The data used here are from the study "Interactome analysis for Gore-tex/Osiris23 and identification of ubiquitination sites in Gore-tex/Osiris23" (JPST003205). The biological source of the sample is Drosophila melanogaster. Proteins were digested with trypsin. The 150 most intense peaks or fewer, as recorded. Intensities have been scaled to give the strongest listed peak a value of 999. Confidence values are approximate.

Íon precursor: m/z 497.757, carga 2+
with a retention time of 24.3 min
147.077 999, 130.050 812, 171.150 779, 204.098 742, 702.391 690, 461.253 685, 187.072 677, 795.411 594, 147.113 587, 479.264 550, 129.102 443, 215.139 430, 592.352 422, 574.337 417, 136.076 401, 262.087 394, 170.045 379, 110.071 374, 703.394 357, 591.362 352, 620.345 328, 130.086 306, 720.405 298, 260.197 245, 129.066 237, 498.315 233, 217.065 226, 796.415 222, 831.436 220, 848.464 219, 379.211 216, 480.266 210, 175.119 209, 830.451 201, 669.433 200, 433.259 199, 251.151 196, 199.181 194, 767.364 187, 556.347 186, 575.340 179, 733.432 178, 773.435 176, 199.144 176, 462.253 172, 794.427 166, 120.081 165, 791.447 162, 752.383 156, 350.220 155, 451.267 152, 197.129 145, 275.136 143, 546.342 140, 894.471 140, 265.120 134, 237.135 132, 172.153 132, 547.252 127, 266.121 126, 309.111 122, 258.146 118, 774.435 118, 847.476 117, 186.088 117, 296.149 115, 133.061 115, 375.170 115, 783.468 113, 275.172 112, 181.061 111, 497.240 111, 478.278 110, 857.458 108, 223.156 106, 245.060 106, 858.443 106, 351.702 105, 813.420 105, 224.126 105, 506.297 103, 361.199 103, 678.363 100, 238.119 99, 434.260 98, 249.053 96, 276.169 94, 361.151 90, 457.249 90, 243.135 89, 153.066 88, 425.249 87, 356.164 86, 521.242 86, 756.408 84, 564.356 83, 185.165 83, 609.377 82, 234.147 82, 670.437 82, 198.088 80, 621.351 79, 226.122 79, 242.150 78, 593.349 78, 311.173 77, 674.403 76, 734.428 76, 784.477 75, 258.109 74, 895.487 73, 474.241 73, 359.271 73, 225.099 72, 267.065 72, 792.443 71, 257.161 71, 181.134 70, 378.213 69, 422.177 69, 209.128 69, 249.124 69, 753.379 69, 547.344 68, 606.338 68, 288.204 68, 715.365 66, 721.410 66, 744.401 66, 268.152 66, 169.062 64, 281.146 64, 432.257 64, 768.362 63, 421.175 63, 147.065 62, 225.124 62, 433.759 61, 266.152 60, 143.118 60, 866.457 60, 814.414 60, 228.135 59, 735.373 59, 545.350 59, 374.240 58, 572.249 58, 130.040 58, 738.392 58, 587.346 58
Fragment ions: y1 (147.113), y2 (260.197), y3 (359.271), y4 (506.297), y5 (620.345), y6 (733.432), y7 (847.476), b2 (262.087), b3 (375.170), y1-H2O (129.102), y1-NH3 (130.086), y5-CH4SO (556.347), y6-CH4SO (669.433), y7-NH3 (830.451), b2-CH4SO (198.088), b2-NH3 (245.060), b3-CH4SO (311.173), b5-CH4SO (572.249), y5+i (621.351), y6-CH4SO+i (670.437)
Likeliest peptide: M[Oxidation]NLNM[Oxidation]VIK, probable, 90%
Matched intensity: 15%
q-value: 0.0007